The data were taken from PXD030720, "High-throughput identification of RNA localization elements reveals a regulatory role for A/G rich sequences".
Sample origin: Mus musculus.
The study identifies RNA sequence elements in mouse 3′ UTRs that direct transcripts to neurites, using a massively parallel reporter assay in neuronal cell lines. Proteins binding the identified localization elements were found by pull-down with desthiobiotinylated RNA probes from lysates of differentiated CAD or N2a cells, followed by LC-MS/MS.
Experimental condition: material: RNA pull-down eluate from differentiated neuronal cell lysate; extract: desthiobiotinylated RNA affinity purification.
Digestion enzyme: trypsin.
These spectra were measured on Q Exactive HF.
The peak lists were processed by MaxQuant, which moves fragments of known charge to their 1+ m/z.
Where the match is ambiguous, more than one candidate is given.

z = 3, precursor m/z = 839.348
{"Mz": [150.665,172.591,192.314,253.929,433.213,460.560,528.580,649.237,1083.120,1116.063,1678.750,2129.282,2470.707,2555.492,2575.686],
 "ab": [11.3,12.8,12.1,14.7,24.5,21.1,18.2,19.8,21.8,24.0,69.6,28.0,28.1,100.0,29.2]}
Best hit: GTM[Oxidation]DDISQEEGSSQGEESVSGSQR, 0.60; else other, 0.40
Measured neutral mass: 2515.022 Da
Fragment ions: 649.237 b6